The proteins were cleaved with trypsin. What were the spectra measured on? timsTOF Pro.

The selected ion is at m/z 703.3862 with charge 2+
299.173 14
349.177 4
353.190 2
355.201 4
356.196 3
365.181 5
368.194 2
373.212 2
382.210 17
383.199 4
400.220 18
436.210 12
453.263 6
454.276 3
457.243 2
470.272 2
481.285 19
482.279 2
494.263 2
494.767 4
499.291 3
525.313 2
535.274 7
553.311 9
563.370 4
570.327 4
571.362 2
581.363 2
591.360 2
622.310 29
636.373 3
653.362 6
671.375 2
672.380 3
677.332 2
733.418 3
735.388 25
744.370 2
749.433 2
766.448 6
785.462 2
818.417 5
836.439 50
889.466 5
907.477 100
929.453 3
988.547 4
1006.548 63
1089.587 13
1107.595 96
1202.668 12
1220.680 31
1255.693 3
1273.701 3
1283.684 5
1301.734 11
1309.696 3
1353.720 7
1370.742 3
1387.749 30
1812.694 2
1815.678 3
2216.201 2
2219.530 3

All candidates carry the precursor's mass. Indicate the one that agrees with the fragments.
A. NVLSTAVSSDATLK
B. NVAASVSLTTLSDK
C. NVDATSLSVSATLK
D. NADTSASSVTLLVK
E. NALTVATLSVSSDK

NALTVATLSVSSDK (E). Matched ions (b and y): 0 for A, 3 for B, 1 for C, 1 for D and 15 for E.

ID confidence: high, 99%
Identified fragments:
mz,ion
299.173,b3
349.177,y3
373.212,TVAT internal
382.210,b4-H2O
383.199,b4-NH3
400.220,b4
436.210,y4
481.285,b5-H2O
494.767,y10-H2O++
499.291,b5
535.274,y5
570.327,b6
622.310,y6
653.362,b7-H2O
671.375,b7
735.388,y7
766.448,b8-H2O
836.439,y8
889.466,y9-H2O
907.477,y9
1006.548,y10
1089.587,y11-H2O
1107.595,y11
1202.668,y12-H2O
1220.680,y12
1273.701,y13-H2O